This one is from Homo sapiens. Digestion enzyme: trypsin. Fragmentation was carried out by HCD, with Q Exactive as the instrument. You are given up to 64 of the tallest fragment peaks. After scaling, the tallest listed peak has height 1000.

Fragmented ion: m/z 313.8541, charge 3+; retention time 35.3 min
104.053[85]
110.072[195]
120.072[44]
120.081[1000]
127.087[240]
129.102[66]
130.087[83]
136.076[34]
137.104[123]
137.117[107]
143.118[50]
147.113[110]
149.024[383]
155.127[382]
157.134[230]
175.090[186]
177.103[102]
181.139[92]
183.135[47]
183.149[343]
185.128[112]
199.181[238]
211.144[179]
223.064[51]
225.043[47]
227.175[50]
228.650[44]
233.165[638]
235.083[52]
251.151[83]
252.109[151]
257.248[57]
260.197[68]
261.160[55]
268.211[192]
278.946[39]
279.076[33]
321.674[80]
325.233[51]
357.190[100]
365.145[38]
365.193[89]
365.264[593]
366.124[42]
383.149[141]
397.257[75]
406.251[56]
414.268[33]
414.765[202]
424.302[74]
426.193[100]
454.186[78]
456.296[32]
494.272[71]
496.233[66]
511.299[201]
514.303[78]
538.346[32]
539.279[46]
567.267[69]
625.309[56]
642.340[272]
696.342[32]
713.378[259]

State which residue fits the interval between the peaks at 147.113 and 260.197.
The gap comes to 113.084. The residue that fits is leucine or isoleucine (L/I), residue mass 113.084.

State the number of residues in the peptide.
8 residues in total.

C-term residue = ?
That is lysine (K).

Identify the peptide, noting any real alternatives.
ILAMNHLK, 0.99

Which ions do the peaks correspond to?
104.053 -> immonium M | 110.072 -> immonium H | 129.102 -> y1-H2O | 130.087 -> y1-NH3 | 147.113 -> y1 | 199.181 -> a2 | 227.175 -> b2 | 260.197 -> y2 | 321.674 -> y5++ | 357.190 -> y6++ | 365.193 -> internal-NHL | 383.149 -> internal-MNH | 397.257 -> y3 | 454.186 -> internal-AMNH | 494.272 -> y4-NH3 | 496.233 -> internal-MNHL | 511.299 -> y4 | 625.309 -> y5-NH3 | 642.340 -> y5 | 713.378 -> y6

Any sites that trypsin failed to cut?
Zero missed sites.